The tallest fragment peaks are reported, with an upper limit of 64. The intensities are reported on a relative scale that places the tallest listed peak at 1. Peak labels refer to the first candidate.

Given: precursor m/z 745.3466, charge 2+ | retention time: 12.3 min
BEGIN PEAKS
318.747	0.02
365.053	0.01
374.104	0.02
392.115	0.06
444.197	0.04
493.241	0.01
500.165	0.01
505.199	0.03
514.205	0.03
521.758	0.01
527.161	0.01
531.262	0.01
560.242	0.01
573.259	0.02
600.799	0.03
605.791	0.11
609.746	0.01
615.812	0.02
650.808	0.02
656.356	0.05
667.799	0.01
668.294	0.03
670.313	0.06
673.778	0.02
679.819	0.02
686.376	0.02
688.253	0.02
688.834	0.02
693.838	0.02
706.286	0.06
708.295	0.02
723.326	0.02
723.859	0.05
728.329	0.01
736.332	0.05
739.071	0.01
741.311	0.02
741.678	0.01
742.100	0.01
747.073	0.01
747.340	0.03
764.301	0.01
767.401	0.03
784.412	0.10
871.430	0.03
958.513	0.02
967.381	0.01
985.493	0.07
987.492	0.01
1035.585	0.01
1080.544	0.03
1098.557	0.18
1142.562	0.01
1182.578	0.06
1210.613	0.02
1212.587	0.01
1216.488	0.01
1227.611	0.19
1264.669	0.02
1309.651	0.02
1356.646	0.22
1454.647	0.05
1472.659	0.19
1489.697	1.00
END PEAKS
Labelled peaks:
b9(2+)	493.241
b11-NH3(2+)	605.791
b6	656.356
b12-NH3(2+)	670.313
y12-NH3(2+)	679.819
y6	706.286
precursor-H2O(2+)	736.332
b7	784.412
b8	871.430
b9	985.493
b10-H2O	1080.544
b10	1098.557
b11	1227.611
b12	1356.646
Best match: NASRNLQSNLEED (prob. 99%)
Elemental formula: C58H96N20O26 | Theoretical neutral mass: 1488.6805 Da | Precursor error: -1.2 ppm | Cleavages seen: 7 of 12 | Specificity: one end was not made by the enzyme

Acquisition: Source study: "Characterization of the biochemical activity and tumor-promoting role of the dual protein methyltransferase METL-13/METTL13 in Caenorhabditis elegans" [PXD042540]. Sampled organism(s): Caenorhabditis elegans. The peptides come from proteins digested with Glu-C.